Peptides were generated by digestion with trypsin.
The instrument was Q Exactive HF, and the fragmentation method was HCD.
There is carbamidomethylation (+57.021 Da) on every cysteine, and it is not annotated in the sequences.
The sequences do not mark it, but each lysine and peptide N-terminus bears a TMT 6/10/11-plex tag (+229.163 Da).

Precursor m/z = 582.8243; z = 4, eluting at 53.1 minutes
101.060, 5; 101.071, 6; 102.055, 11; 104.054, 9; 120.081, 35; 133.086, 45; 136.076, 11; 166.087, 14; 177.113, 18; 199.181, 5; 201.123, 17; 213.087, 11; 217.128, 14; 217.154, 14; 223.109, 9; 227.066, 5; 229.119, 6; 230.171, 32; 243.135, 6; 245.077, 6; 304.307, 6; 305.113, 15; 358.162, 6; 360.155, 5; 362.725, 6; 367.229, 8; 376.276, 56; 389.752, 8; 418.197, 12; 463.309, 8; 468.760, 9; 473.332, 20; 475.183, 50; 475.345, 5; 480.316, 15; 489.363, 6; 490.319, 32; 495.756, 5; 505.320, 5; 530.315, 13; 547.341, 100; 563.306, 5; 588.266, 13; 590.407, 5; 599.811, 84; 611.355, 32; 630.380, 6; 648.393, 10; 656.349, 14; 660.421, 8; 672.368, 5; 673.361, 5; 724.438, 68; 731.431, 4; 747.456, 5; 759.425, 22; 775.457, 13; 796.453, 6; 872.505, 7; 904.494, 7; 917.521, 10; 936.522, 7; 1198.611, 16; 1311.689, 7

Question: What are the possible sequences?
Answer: HLMLPDFDLLEDIGNK
Posterior probability: 0.99

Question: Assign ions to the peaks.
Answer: y1 +K at 376.276, y2 +N at 490.319, y3 +G at 547.341, y4 +I at 660.421, y5 +D at 775.457, y6 +E at 904.494, b1 +H at 367.229, b2 +L at 480.316, b3 +M at 611.355, b4 +L at 724.438, b4++ at 362.725, b6 +PD at 936.522, b6++ at 468.760, b8 +FD at 1198.611, b8++ at 599.811, b9 +L at 1311.689, b9++ at 656.349, y3-NH3 at 530.315, DL-CO internal at 201.123, PD internal at 213.087, ED-H2O internal at 227.066, DL internal at 229.119, LE internal at 243.135, ED internal at 245.077, LED internal at 358.162, PDF internal at 360.155, PDFD internal at 475.183, PDFDL internal at 588.266, E immonium at 102.055, M immonium at 104.054, F immonium at 120.081, tag ion at 230.171

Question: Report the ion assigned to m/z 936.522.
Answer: m/z 936.522: b6, the first 6 residues (HLMLPD), charge 1+.

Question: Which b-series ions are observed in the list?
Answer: b1, b2, b3, b4, b6, b8 and b9.

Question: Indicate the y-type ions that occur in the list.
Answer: y1, y2, y3, y4, y5 and y6.